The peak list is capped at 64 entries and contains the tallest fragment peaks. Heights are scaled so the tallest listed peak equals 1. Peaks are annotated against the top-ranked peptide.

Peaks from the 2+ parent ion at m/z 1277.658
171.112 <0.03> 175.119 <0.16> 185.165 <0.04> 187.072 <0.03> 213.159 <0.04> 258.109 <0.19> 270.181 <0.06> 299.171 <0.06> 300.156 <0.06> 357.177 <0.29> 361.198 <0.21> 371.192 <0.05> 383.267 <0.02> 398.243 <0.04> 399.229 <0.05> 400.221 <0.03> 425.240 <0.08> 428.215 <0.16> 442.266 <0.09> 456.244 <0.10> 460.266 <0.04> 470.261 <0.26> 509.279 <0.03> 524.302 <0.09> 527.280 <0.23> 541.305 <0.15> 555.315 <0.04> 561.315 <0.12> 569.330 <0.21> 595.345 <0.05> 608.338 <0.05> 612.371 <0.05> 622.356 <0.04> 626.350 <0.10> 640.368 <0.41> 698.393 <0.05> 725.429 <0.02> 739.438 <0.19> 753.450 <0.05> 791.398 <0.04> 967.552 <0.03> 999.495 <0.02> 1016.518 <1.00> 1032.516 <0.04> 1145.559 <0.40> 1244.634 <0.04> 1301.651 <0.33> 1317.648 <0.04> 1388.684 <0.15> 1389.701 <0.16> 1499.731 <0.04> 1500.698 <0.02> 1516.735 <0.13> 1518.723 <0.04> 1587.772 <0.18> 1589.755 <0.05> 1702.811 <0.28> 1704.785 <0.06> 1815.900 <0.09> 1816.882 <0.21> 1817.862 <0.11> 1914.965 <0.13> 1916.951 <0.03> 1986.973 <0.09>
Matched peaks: none
Peptide call: no peptide assigned

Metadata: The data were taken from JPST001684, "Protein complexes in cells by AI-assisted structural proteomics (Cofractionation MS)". Sample source (organism): Bacillus subtilis subsp. subtilis str. 168. The sample was digested using trypsin. These spectra were measured on Q Exactive.